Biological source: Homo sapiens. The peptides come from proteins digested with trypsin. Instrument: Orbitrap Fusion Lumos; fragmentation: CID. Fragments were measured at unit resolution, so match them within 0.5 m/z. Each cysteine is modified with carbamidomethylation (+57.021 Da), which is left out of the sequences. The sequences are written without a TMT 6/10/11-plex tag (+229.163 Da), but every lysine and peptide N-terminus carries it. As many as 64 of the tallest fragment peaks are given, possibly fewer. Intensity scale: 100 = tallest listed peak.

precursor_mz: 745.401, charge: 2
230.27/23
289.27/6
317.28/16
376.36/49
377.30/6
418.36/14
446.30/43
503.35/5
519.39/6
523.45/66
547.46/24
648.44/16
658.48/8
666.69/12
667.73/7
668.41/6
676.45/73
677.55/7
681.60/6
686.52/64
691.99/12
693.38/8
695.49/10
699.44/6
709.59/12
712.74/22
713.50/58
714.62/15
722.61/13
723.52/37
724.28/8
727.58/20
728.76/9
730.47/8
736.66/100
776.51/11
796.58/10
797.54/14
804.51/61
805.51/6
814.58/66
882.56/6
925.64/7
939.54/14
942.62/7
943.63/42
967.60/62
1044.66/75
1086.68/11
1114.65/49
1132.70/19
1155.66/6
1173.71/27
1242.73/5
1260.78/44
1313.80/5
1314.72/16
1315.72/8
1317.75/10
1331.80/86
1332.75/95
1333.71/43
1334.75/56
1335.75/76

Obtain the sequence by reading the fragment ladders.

Given a precursor m/z of 745.401 and a charge of 2+, the neutral mass equals 1488.787 Da.

y series, C-terminal end first, starting from the mass of water plus a proton (19.018):
y1 376.36: +357.34 = K(+229.16)
y2 523.45: +147.09 = F
y3 686.52: +163.07 = Y
y4 814.58: +128.06 = Q
y5 943.63: +129.05 = E
y6 1044.66: +101.03 = T
y7 1173.71: +129.05 = E
Taking the last y ion from MH+ leaves 316.08 = S with the terminal +229.16

b ions in order from the N-terminus, measured from a proton (1.007):
b1 317.28: +316.27 = S with the terminal +229.16
b2 446.30: +129.02 = E
b3 547.46: +101.16 = T
b4 676.45: +128.99 = E
b5 804.51: +128.06 = Q
b6 967.60: +163.09 = Y
b7 1114.65: +147.05 = F
How far from the last b ion to MH+ minus water? 357.13 = K(+229.16)

For the matched peptide, SETEQYFK, the calculated mass is 1488.787 Da.

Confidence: 99%
Fragment ions: {"376.36": "y1 +K", "523.45": "y2 +F", "686.52": "y3 +Y", "814.58": "y4 +Q", "943.63": "y5 +E", "1044.66": "y6 +T", "1173.71": "y7 +E", "317.28": "b1 +S", "446.30": "b2 +E", "547.46": "b3 +T", "676.45": "b4 +E", "804.51": "b5 +Q", "967.60": "b6 +Y", "1114.65": "b7 +F", "668.41": "y3-18", "796.58": "y4-18", "797.54": "y4-17", "925.64": "y5-18", "1155.66": "y7-18", "658.48": "b4-18", "289.27": "a1", "418.36": "a2", "519.39": "a3", "648.44": "a4", "776.51": "a5", "939.54": "a6", "1086.68": "a7", "736.66": "parent-18(2+)", "377.30": "y1 13C", "677.55": "b4 13C", "805.51": "b5 13C"}